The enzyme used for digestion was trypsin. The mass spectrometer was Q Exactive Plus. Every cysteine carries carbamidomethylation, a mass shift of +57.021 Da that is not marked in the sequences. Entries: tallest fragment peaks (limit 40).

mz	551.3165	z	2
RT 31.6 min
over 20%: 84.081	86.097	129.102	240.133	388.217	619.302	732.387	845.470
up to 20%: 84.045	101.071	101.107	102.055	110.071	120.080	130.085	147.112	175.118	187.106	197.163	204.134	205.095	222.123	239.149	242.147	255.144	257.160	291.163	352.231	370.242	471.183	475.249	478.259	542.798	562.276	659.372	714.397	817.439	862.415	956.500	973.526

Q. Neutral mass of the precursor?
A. 1100.618 Da, i.e. (m/z − 1.00728) × 2.

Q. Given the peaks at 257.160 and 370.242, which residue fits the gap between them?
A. It works out to 113.082, which fits leucine or isoleucine (L/I) (residue mass 113.084).

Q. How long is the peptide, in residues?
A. Peptide length = 11 residues.

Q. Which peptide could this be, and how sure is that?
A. KQLLGSSPSGK
Confidence: firm

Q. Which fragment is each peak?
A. 147.112 y1, 204.134 y2, 291.163 y3, 388.217 y4, 475.249 y5, 562.276 y6, 619.302 y7, 732.387 y8, 845.470 y9, 973.526 y10, 257.160 b2, 370.242 b3, 478.259 b10++, 129.102 y1-H2O, 130.085 y1-NH3, 187.106 y2-NH3, 956.500 y10-NH3, 239.149 b2-H2O, 240.133 b2-NH3, 352.231 b3-H2O, 101.107 a1, 542.798 precursor-NH3++, 242.147 int QL, 84.045 immonium Q-NH3, 84.081 immonium K-NH3, 86.097 immonium L/I, 101.071 immonium Q

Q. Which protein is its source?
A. Putative pre-mRNA-splicing factor ATP-dependent RNA helicase DHX32 (Dhx32, Q8BZS9), residues 390 to 400.

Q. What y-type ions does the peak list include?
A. y1, y2, y3, y4, y5, y6, y7, y8, y9 and y10.

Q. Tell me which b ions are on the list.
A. b2, b3 and b10.

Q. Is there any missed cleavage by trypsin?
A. 1 in total, after K1.